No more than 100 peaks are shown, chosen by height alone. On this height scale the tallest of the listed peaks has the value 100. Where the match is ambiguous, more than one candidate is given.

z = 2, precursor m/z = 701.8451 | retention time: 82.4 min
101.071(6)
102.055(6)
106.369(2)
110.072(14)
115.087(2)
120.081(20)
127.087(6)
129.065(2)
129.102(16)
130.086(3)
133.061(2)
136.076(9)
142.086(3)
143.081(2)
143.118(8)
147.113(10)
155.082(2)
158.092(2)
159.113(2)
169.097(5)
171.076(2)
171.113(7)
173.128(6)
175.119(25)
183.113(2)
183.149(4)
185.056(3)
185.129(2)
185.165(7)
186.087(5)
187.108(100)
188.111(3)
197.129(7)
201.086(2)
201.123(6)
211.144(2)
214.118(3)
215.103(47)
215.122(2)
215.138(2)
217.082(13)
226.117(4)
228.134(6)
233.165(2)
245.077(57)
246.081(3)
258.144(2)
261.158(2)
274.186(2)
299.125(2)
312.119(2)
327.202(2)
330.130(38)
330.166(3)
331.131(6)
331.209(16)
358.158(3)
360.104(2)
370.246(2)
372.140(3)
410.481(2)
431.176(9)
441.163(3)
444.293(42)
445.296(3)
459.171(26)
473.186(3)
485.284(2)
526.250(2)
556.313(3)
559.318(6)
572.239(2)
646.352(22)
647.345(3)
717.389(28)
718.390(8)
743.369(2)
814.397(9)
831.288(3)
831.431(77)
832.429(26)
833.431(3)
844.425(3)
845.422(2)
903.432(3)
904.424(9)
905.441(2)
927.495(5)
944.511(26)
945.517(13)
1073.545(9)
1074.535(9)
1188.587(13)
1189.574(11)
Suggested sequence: DVDEINASDIGVR (0.99)
Share of listed intensity explained: 72%
Backbone bonds with an ion: 11 of 12
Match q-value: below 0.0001
Precursor neutral mass: 1401.676 Da
Peak assignments: 187.108 a2; 831.431 y8; 245.077 int. DE; 215.103 b2; 444.293 y4; 330.130 b3; 717.389 y7; 832.429 y8 isotope; 944.511 y9; 459.171 b4; 175.119 y1; 646.352 y6; 331.209 y3; 217.082 int. DE-CO; 945.517 y9 isotope; 1188.587 y11; 431.176 a4; 814.397 y8-NH3; 718.390 y7 isotope; 143.118 int. IG-CO; 171.113 int. IG; 331.131 b3 isotope; 228.134 int. IN; 559.318 y5; 102.055 E immonium; 186.087 int. NA; 927.495 y9-NH3; 833.431 y8 2nd isotope; 445.296 y4 isotope; 246.081 int. DE isotope; 188.111 a2 isotope; 358.158 int. DEI; 441.163 b4-H2O; 158.092 y1-NH3; 274.186 y2; 312.119 b3-H2O

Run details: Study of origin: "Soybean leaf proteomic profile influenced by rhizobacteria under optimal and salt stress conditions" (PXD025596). This one is from Glycine max. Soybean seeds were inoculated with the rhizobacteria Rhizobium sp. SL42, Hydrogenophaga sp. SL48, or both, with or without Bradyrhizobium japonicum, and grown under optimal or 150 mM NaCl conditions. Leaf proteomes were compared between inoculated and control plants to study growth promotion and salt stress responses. The sample: material: leaf; setting: growth chamber, vermiculite; time: 28 days after planting. Digestion of the proteins employed trypsin. Instrument for these spectra: Q Exactive HF.